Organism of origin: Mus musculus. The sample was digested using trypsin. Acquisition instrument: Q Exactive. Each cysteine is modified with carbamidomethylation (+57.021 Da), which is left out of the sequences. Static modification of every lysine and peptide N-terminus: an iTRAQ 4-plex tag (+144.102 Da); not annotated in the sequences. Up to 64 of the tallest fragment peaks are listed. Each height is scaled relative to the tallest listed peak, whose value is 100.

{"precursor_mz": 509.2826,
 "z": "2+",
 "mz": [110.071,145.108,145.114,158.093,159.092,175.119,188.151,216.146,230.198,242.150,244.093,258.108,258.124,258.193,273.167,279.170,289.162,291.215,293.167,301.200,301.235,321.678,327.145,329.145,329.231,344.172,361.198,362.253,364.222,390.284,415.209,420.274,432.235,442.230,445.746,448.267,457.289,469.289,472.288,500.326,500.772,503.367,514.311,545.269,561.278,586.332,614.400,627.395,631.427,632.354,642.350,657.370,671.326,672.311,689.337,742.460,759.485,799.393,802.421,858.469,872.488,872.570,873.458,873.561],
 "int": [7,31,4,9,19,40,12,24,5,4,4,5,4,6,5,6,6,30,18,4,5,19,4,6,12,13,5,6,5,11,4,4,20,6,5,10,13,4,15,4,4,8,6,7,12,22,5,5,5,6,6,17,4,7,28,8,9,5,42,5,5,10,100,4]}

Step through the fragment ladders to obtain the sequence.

For the precursor at m/z 509.2826 in charge state 2+, the neutral mass is 1016.551 Da.

y series from the C-terminal end, starting value H2O + H+ (19.018):
y1 175.119: +156.101 = R
y2 361.198: +186.079 = W
y3 432.235: +71.037 = A
y4 561.278: +129.043 = E
y5 689.337: +128.059 = Q
y6 802.421: +113.084 = L/I
MH+ - last y ion: 215.14 = A with the terminal +144.10

Take a proton (1.007) as the start and read the b series from the N-terminus:
b1 216.146: +215.139 = A with the terminal +144.10
b2 329.231: +113.085 = L/I
b3 457.289: +128.058 = Q
b4 586.332: +129.043 = E
b5 657.370: +71.038 = A
From the end of the b ladder to the whole peptide (MH+, less water): 342.18 = a gap (could be R + W, in either order)

Matched to AIQEAWR, 1016.553 Da calc. Caveat: nothing in these steps tells L from I.

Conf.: 99%
Assigned peaks: [(175.12, "y1"), (361.20, "y2"), (432.24, "y3"), (561.28, "y4"), (689.34, "y5"), (802.42, "y6"), (216.15, "b1"), (329.23, "b2"), (457.29, "b3"), (586.33, "b4"), (657.37, "b5"), (158.09, "y1-17"), (344.17, "y2-17"), (415.21, "y3-17"), (671.33, "y5-18"), (672.31, "y5-17"), (188.15, "a1"), (301.24, "a2"), (500.77, "parent-17^2+"), (242.15, "internal IQ"), (258.11, "internal QE"), (258.12, "internal AW"), (329.15, "internal QEA"), (442.23, "internal IQEA"), (159.09, "imm. W"), (145.11, "whole tag")]